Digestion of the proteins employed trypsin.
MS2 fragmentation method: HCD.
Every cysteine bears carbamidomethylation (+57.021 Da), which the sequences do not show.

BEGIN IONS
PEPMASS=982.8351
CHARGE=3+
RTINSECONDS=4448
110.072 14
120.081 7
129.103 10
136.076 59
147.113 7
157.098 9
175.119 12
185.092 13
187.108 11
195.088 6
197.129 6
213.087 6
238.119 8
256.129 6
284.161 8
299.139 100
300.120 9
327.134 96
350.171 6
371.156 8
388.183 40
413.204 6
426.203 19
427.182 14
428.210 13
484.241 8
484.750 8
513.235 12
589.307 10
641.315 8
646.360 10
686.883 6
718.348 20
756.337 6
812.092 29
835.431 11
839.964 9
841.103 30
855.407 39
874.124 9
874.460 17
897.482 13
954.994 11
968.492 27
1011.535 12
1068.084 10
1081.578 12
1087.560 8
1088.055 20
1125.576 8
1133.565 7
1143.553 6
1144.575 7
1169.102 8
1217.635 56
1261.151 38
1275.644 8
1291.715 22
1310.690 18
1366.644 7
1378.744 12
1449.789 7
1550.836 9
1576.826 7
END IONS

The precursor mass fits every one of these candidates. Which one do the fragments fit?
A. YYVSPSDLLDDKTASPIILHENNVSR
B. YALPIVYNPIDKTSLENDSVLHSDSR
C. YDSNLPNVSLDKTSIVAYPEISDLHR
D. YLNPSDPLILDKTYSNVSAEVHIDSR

Option A. Matched b and y ion counts: 25 for A, 1 for B, 1 for C and 1 for D.

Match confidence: 99%
Explained peaks: immonium H (110.072), immonium Y (136.076), internal SP-28 (157.098), y1 (175.119), internal SP (185.092), internal VS (187.108), internal ASP-18 (238.119), internal ASP (256.129), internal VSP (284.161), a2 (299.139), internal PSD (300.120), b2 (327.134), internal YVS (350.171), internal PSDL (413.204), b3 (426.203), y7^2+ (428.210), y8^2+ (484.750), b4 (513.235), y5 (589.307), internal PSDLLD (641.315), y11^2+ (646.360), y6 (718.348), y15^2+ (839.964), y23^3+ (841.103), y7 (855.407), y24^3+ (874.124), y24^3+ isotope (874.460), y16^2+ (897.482), y17^2+ (954.994), y8 (968.492), y18^2+ (1011.535), y19^2+ (1068.084), y9 (1081.578), y21^2+ (1169.102), y22^2+ (1217.635), y23^2+ (1261.151), y11 (1291.715), y24^2+ (1310.690), y12 (1378.744), y13 (1449.789), y14 (1550.836)